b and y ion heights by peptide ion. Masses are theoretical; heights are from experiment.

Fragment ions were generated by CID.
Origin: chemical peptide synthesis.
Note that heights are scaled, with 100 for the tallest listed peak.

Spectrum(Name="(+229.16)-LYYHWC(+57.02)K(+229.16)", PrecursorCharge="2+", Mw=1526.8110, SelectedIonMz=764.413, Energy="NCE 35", mz=[343.254, 376.276, 430.226, 506.318, 511.758, 536.306, 576.779, 593.289, 669.381, 722.386, 806.440, 859.445, 992.519, 1022.508, 1152.550, 1185.571], intensity=[36.0, 20.0, 5.0, 46.0, 3.0, 60.0, 2.0, 9.0, 64.0, 100.0, 61.0, 80.0, 25.0, 61.0, 9.0, 49.0], ion=["b1", "y1", "y4^2+", "b2", "y5^2+", "y2", "b6^2+", "y6^2+", "b3", "y3", "b4", "y4", "b5", "y5", "b6", "y6"])

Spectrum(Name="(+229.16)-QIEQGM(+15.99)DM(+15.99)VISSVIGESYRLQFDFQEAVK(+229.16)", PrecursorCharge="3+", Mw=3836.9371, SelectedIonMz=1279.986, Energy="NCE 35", mz=[600.355, 930.496, 950.551, 1023.528, 1047.498, 1212.646, 1216.637, 1249.627, 1396.231, 1444.704, 1453.789, 1555.772, 1646.789, 1731.842, 1740.865], intensity=[20.0, 60.0, 100.0, 40.0, 40.0, 20.0, 60.0, 20.0, 80.0, 100.0, 20.0, 20.0, 20.0, 40.0, 20.0], ion=["b3", "y13^2+", "y6", "y15^2+", "b7", "y8", "y19^2+", "b20^2+", "y22^2+", "b23^2+", "y10", "y25^2+", "b26^2+", "b28^2+", "y28^2+"])

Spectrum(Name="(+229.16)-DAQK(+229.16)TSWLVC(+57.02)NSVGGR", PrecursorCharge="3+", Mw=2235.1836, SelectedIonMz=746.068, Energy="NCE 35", mz=[289.162, 345.197, 388.230, 416.234, 451.279, 475.262, 501.803, 544.293, 545.319, 574.287, 589.305, 638.359, 668.327, 694.901, 749.336, 824.450, 846.956, 848.404, 881.472, 901.551, 910.986, 924.988, 946.504, 961.488, 974.522, 1002.598, 1031.543, 1089.630, 1147.568, 1234.600, 1275.710, 1335.647, 1388.794, 1487.862], intensity=[3.8, 15.0, 6.2, 6.2, 10.0, 6.2, 22.5, 11.2, 25.0, 5.0, 17.5, 72.5, 2.5, 100.0, 3.8, 20.0, 8.8, 45.0, 20.0, 3.8, 10.0, 16.2, 57.5, 35.0, 8.8, 11.2, 35.0, 3.8, 15.0, 11.2, 2.5, 11.2, 2.5, 1.2], ion=["y3", "b1", "y4", "b2", "b4^2+", "y5", "b5^2+", "b3", "b6^2+", "y10^2+", "y6", "b7^2+", "y12^2+", "b8^2+", "y7", "b10^2+", "y13^2+", "y8", "b11^2+", "b4", "y14^2+", "b12^2+", "y15^2+", "y9", "b13^2+", "b5", "b15^2+", "b6", "y10", "y11", "b7", "y12", "b8", "b9"])

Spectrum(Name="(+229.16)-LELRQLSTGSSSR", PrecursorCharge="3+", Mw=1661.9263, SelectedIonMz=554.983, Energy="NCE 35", mz=[175.119, 262.151, 343.254, 349.183, 371.245, 435.274, 436.215, 461.733, 472.297, 491.816, 493.237, 535.332, 539.784, 585.381, 594.284, 596.326, 614.367, 657.883, 660.847, 681.316, 701.399, 741.482, 744.915, 794.400, 922.459], intensity=[4.0, 1.0, 8.0, 2.0, 24.0, 4.0, 6.0, 1.0, 69.0, 7.0, 12.0, 4.0, 9.0, 10.0, 11.0, 100.0, 8.0, 14.0, 9.0, 27.0, 12.0, 1.0, 18.0, 8.0, 10.0], ion=["y1", "y2", "b1", "y3", "b4^2+", "b5^2+", "y4", "y9^2+", "b2", "b6^2+", "y5", "b7^2+", "y10^2+", "b3", "y6", "y11^2+", "b9^2+", "b10^2+", "y12^2+", "y7", "b11^2+", "b4", "b12^2+", "y8", "y9"])

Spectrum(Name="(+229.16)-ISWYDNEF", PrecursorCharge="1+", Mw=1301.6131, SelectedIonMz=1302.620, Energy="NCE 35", mz=[430.286, 616.366, 687.262, 779.429, 894.456, 1008.499, 1137.541], intensity=[7.0, 12.0, 1.0, 17.0, 100.0, 21.0, 72.0], ion=["b2", "b3", "y5", "b4", "b5", "b6", "b7"])

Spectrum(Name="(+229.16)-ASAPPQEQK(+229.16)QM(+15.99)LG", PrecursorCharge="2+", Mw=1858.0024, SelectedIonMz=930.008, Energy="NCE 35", mz=[301.207, 388.239, 459.276, 464.217, 556.329, 652.348, 698.403, 700.874, 736.392, 762.433, 779.908, 781.441, 821.475, 835.950, 892.492, 910.483, 949.534, 1038.542, 1078.576, 1206.635, 1303.688, 1395.800, 1400.740, 1471.778, 1523.858, 1558.810], intensity=[14.0, 40.0, 94.0, 1.0, 9.0, 5.0, 17.0, 93.0, 5.0, 69.0, 3.0, 12.0, 12.0, 42.0, 56.0, 24.0, 12.0, 11.0, 7.0, 4.0, 14.0, 6.0, 100.0, 11.0, 2.0, 10.0], ion=["b1", "b2", "b3", "y4", "b4", "y9^2+", "b9^2+", "y10^2+", "y11^2+", "b10^2+", "y12^2+", "b6", "y5", "b11^2+", "b12^2+", "b7", "y6", "b8", "y7", "y8", "y9", "b9", "y10", "y11", "b10", "y12"])

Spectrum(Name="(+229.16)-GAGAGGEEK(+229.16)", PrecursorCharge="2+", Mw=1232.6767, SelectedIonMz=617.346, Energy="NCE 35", mz=[287.192, 346.195, 358.229, 376.276, 415.250, 474.253, 486.287, 505.318, 543.309, 600.330, 634.361, 691.382, 729.373, 748.404, 819.441, 858.415, 876.462, 947.500], intensity=[23.0, 7.0, 26.0, 68.0, 20.0, 2.0, 41.0, 55.0, 21.0, 23.0, 6.0, 23.0, 54.0, 59.0, 19.0, 55.0, 100.0, 24.0], ion=["b1", "y4^2+", "b2", "y1", "b3", "y8^2+", "b4", "y2", "b5", "b6", "y3", "y4", "b7", "y5", "y6", "b8", "y7", "y8"])

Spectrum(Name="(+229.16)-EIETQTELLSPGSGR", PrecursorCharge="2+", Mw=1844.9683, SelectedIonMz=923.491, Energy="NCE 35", mz=[319.172, 359.213, 376.194, 458.248, 472.297, 473.247, 508.772, 560.279, 601.339, 673.363, 687.847, 702.387, 786.447, 830.446, 915.489, 931.493, 1016.537, 1060.536, 1144.596, 1173.620, 1245.643, 1286.704, 1373.736, 1374.686, 1470.789, 1487.770, 1527.810, 1614.842, 1671.864], intensity=[2.0, 62.0, 8.0, 1.0, 43.0, 84.0, 2.0, 77.0, 88.0, 40.0, 2.0, 30.0, 90.0, 46.0, 12.0, 21.0, 55.0, 88.0, 27.0, 81.0, 100.0, 92.0, 64.0, 100.0, 6.0, 64.0, 2.0, 2.0, 13.0], ion=["y3", "b1", "y4", "y9^2+", "b2", "y5", "y10^2+", "y6", "b3", "y7", "y13^2+", "b4", "y8", "b5", "y9", "b6", "y10", "b7", "y11", "b8", "y12", "b9", "b10", "y13", "b11", "y14", "b12", "b13", "b14"])

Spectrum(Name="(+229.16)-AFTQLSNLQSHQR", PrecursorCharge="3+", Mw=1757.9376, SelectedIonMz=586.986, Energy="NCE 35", mz=[175.119, 220.622, 264.138, 301.207, 303.178, 328.167, 384.709, 440.236, 441.731, 448.276, 485.247, 527.268, 541.789, 549.323, 605.818, 655.327, 656.342, 677.382, 728.891, 729.876, 768.411, 790.466, 792.920, 877.498, 882.454, 969.486, 991.541, 1082.570, 1104.625, 1232.684, 1319.716], intensity=[6.8, 4.5, 3.4, 6.8, 28.4, 4.5, 14.8, 28.4, 14.8, 13.6, 23.9, 85.2, 23.9, 23.9, 2.3, 98.9, 30.7, 100.0, 11.4, 39.8, 23.9, 38.6, 31.8, 15.9, 35.2, 35.2, 27.3, 5.7, 9.1, 3.4, 2.3], ion=["y1", "y3^2+", "y4^2+", "b1", "y2", "y5^2+", "y6^2+", "y3", "y7^2+", "b2", "y8^2+", "y4", "y9^2+", "b3", "y10^2+", "y5", "y11^2+", "b4", "b11^2+", "y12^2+", "y6", "b5", "b12^2+", "b6", "y7", "y8", "b7", "y9", "b8", "b9", "b10"])